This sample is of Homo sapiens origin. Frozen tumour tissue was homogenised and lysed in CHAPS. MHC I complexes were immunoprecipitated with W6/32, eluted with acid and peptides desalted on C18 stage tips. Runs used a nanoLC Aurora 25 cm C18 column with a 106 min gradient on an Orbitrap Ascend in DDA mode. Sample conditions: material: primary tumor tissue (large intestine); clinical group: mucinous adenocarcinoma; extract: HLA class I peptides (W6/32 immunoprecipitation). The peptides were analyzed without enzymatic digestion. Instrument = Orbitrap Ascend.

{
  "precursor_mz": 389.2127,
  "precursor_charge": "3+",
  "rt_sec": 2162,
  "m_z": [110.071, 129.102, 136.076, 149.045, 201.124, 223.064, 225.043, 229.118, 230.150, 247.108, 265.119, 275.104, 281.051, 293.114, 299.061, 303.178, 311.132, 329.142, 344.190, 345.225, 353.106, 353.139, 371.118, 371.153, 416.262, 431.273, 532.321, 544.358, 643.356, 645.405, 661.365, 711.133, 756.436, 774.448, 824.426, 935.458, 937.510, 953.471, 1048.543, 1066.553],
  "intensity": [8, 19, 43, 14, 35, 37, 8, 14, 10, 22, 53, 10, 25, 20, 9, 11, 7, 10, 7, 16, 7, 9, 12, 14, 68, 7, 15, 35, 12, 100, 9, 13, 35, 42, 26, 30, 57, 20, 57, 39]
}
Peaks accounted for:
y3 345.225
y4 416.262
y5 544.358
y6 645.405
y7 774.448
y8 937.510
y9 1066.553
b2 229.118
y7-H2O 756.436
y9-H2O 1048.543
a2 201.124
internal TK 230.150
internal EY-CO 265.119
internal EY-H2O 275.104
internal EY 293.114
imm Y 136.076
Proposed sequence: VEYETKAGRI [almost certain, 99%]
Modifications: none | Error: +2.0 ppm | Matched intensity: 64% | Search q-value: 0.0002 | Species: Homo sapiens | Order not shown by the fragments: G8-I10